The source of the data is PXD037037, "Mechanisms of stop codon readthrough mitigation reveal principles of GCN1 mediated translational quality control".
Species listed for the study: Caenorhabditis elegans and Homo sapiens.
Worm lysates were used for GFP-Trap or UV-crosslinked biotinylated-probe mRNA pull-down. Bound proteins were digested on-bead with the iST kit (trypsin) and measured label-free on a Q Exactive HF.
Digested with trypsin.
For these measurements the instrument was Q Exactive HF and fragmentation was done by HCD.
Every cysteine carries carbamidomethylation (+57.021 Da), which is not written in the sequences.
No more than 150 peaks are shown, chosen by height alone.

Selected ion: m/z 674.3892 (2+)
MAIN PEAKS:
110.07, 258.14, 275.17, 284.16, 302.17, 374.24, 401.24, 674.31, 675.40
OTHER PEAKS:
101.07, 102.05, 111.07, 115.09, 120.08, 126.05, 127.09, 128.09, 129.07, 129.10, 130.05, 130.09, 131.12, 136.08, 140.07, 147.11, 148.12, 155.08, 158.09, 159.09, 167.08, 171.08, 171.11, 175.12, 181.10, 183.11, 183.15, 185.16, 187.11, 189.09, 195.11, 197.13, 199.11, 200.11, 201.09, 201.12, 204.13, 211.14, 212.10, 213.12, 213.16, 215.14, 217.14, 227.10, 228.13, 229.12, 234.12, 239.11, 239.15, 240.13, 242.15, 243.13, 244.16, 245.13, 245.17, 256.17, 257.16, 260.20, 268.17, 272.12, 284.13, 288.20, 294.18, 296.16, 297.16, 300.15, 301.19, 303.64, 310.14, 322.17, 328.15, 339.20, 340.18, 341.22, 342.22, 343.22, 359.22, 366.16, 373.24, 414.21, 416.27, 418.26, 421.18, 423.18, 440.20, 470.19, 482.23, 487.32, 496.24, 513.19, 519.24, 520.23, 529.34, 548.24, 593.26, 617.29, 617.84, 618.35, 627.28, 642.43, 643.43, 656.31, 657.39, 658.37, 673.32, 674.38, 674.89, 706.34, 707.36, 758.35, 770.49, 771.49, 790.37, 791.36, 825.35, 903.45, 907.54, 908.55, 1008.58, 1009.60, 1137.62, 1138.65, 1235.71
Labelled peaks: 175.12 y1 +R | 288.20 y2 +L | 416.27 y3 +Q | 529.34 y4 +L | 642.43 y5 +L | 770.49 y6 +Q | 907.54 y7 +H | 1008.58 y8 +T | 1137.62 y9 +E | 617.84 y10^2 +P | 211.14 b2 +LP | 340.18 b3 +E | 706.34 b6 +THQ | 158.09 y1-NH3 | 322.17 b3-H2O | 183.15 a2 | 674.38 parent^2 | 101.07 immonium Q | 102.05 immonium E | 110.07 immonium H | 111.07 immonium H M+1 | 618.35 y10^2 M+1 | 643.43 y5 M+1 | 674.89 parent^2 M+1 | 771.49 y6 M+1 | 908.55 y7 M+1 | 1009.60 y8 M+1
Top hit: LPETHQLLQLR, 0.99
PTMs: none
Precursor mass error: -2.4 ppm
Backbone bonds with an ion: 10 of 10
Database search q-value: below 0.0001
Protein: Heme A synthase COX15 (COX15, Q7KZN9)